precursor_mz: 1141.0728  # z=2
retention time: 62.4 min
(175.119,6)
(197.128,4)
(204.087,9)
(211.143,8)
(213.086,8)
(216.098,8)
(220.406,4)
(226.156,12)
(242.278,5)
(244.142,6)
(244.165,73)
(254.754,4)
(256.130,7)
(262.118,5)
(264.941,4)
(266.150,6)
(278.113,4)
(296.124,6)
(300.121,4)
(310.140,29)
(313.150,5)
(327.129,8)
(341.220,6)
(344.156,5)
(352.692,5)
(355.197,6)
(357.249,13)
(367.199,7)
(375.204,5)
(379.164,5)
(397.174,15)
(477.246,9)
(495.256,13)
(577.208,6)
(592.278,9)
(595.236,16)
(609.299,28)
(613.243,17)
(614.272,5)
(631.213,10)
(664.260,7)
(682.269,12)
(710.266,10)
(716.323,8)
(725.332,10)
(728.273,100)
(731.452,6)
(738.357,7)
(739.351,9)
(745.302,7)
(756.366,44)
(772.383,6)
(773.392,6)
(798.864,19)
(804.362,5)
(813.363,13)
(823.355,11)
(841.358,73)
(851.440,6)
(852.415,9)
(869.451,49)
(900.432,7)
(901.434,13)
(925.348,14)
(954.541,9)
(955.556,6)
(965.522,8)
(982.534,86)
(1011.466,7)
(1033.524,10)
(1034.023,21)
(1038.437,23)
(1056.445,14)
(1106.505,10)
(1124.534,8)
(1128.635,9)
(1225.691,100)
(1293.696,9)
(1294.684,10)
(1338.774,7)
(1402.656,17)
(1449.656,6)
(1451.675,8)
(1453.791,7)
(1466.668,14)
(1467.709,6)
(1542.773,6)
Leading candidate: QSPPDSSEDIPPATQNFIIPK
Estimated probability: 0.90
Mods: none; Elemental formula: C101H157N25O35; Theoretical neutral mass: 2280.1274 Da; Precursor mass error: +1.6 ppm; Share of listed intensity explained: 38%; Bonds covered: 8 of 20; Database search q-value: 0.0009; Protein's organism: Zalophus californianus; Precursor neutral mass: 2280.131 Da; Residues whose order the peaks leave open: Q1-S2, P4-E8, P12-I18, P20-K21
Peak assignments: 216.098 is b2+, 226.156 is y2-H2O+, 244.165 is y2+, 266.150 is internal-PPA, 296.124 is b3-NH3+, 300.121 is internal-PDS, 310.140 is internal-PPD, 313.150 is b3+, 344.156 is internal-TQN, 357.249 is y3+, 367.199 is internal-PPAT, 375.204 is internal-NFI, 397.174 is internal-SPPD, 495.256 is internal-PPATQ, 595.236 is b6-NH3+, 609.299 is internal-PPATQN, 613.243 is internal-PPDSSE, 682.269 is b7-NH3+, 925.348 is b9-H2O+, 1033.524 is y19++, 1034.023 is y19++ isotope, 1038.437 is b10-H2O+, 1056.445 is b10+, 1128.635 is y10+, 1225.691 is y11+, 1338.774 is y12+, 1453.791 is y13+

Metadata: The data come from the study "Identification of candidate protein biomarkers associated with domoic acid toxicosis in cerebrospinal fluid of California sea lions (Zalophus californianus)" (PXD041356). Sample from Zalophus californianus. The sample: material: cerebrospinal fluid; setting: stranded animals in rehabilitation, collected post-mortem. Protease: trypsin. What were the spectra measured on? Orbitrap Fusion Lumos.